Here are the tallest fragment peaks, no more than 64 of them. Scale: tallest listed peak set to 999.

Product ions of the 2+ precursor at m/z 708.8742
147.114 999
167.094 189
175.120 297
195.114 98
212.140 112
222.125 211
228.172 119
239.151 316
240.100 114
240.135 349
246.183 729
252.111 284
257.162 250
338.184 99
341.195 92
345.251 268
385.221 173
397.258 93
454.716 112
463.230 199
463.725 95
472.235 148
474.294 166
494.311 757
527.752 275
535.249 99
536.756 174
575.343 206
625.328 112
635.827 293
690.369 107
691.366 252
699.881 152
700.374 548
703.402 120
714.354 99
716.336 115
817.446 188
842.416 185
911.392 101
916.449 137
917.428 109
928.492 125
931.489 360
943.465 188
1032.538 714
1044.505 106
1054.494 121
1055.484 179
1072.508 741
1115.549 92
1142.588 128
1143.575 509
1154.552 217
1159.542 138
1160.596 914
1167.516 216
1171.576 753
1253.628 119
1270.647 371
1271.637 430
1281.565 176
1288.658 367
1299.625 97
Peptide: KQQTNNQTEVVK (99%)
Modified residues: none; Precursor mass error: -2.1 ppm; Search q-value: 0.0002; Organism: Homo sapiens; Neutral mass: 1415.734 Da; Order not fixed by the main ion series: none
Annotated peaks:
147.114 999 y1+
167.094 189 ?
175.120 297 ?
195.114 98 ?
212.140 112 ?
222.125 211 ?
228.172 119 y2-H2O+
239.151 316 b2-H2O+
240.100 114 ?
240.135 349 b2-NH3+
246.183 729 y2+
252.111 284 ?
257.162 250 b2+
338.184 99 ?
341.195 92 ?
345.251 268 y3+
385.221 173 b3+
397.258 93 ?
454.716 112 ?
463.230 199 b8-H2O++
463.725 95 b8-NH3++
472.235 148 b8++
474.294 166 y4+
494.311 757 ?
527.752 275 b9-H2O++
535.249 99 ?
536.756 174 b9++
575.343 206 y5+
625.328 112 ?
635.827 293 b11++
690.369 107 ?
691.366 252 ?
699.881 152 prec-H2O++
700.374 548 ?
703.402 120 y6+
714.354 99 b6+
716.336 115 ?
817.446 188 y7+
842.416 185 b7+
911.392 101 ?
916.449 137 ?
917.428 109 ?
928.492 125 ?
931.489 360 y8+
943.465 188 b8+
1032.538 714 y9+
1044.505 106 a9+
1054.494 121 b9-H2O+
1055.484 179 b9-NH3+
1072.508 741 b9+
1115.549 92 ?
1142.588 128 y10-H2O+
1143.575 509 y10-NH3+
1154.552 217 b10-NH3+
1159.542 138 ?
1160.596 914 y10+
1167.516 216 ?
1171.576 753 b10+
1253.628 119 b11-NH3+
1270.647 371 b11+
1271.637 430 y11-NH3+
1281.565 176 ?
1288.658 367 y11+
1299.625 97 ?

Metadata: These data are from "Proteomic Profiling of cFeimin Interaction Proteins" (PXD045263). Derived from Homo sapiens. Recorded for this sample: strain: HSkMC; material: skeletal muscle cells; genotype: overexpression of Flag-tagged cFeimin; treatment: adenoviral infection; bait Flag-cFeimin; time: 48 h differentiation; extract: anti-Flag (DYKDDDK) agarose pull-down; fraction: gel region 50-75 kDa. Protein digestion was performed with trypsin. Fragmentation was carried out by HCD, with Orbitrap Fusion as the instrument.